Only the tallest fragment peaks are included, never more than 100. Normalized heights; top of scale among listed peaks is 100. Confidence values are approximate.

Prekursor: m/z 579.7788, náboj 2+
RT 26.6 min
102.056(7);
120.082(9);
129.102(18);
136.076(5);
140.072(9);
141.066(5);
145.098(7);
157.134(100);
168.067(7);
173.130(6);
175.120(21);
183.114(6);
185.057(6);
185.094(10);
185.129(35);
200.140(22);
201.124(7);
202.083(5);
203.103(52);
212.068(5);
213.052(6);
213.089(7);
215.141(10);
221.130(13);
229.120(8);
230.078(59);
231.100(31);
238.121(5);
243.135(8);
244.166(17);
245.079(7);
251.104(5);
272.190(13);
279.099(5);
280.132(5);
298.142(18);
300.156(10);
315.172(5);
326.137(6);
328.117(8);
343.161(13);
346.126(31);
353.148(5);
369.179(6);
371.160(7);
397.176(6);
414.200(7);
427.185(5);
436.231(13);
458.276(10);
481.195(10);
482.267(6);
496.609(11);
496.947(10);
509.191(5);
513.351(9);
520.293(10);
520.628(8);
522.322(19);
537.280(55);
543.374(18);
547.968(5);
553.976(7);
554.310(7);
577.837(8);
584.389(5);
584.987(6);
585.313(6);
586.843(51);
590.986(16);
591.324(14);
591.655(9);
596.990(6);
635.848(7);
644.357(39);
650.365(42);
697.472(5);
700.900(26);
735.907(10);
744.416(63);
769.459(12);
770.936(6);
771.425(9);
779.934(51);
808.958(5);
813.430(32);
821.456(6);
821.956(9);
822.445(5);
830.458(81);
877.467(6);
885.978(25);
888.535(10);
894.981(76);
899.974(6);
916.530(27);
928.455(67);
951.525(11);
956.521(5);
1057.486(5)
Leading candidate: TEDYITGRFG, 99%
Mods: none; Chemical formula: C51H75N13O18; Calculated monoisotopic mass: 1157.5353 Da; Explained intensity: 23%; Backbone bonds with an ion: 5 of 9; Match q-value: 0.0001; Order not fixed by the main ion series: T1-E2, G7-G10
Assignments: y(4)+ = 436.23; y(5)+ +T = 537.28; y(6)+ +I = 650.37; y(7)+ +Y = 813.43; y(8)+ +D = 928.46; b(2)+ +TE = 231.10; b(3)+ +D = 346.13; b(4)+ +Y = 509.19; b(2)-H2O+ = 213.09; b(3)-H2O+ = 328.12; a(2)+ = 203.10; a(4)+ = 481.20; Imm-E = 102.06; Imm-F = 120.08; Imm-Y = 136.08

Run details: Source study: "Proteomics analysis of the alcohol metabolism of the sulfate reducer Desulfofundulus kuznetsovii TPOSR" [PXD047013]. This sample is of Desulfofundulus sp. TPOSR origin. Sample conditions: strain: TPOSR (DSM 110707); genome: GCF_011393055.1; material: cells; treatment: lactate (20 mM) as electron donor; time: mid-exponential phase. Digestion of the proteins employed trypsin. Which instrument and fragmentation? Orbitrap Exploris 480 and HCD.